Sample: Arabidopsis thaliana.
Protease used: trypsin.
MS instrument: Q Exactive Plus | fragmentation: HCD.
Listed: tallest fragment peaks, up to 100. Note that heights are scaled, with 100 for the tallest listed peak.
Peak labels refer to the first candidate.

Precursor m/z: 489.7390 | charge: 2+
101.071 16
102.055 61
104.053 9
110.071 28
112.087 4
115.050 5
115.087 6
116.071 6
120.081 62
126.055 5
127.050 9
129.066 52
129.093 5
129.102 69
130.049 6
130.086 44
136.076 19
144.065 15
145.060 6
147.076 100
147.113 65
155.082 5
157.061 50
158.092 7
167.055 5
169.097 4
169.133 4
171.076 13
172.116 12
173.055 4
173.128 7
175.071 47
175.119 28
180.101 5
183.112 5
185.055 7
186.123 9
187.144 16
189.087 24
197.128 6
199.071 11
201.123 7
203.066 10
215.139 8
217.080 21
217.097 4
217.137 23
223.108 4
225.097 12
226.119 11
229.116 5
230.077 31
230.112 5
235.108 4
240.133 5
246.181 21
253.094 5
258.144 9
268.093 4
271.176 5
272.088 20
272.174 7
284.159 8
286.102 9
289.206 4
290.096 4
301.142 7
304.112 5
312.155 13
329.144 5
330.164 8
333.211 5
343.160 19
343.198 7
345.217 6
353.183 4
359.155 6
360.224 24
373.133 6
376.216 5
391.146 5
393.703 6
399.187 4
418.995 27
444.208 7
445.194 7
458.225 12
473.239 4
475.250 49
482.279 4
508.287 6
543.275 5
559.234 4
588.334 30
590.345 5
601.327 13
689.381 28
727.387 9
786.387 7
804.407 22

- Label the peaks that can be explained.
  147.113 → y1
246.181 → y2
360.224 → y3
475.250 → y4
588.334 → y5
689.381 → y6
804.407 → y7
175.071 → b2
290.096 → b3
391.146 → b4
129.102 → y1-H2O
130.086 → y1-NH3
343.198 → y3-NH3
458.225 → y4-NH3
393.703 → y7-H2O++
157.061 → b2-H2O
272.088 → b3-H2O
373.133 → b4-H2O
147.076 → a2
286.102 → SDT-H2O internal
304.112 → SDT internal
312.155 → DTI-H2O internal
329.144 → DNV internal
330.164 → DTI internal
343.160 → IDN internal
444.208 → TIDN internal
445.194 → DTID internal

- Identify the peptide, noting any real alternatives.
  SSDTIDNVK (confidence 99%)

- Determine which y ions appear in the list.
  y1, y2, y3, y4, y5, y6 and y7.

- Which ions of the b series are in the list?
  b2, b3 and b4.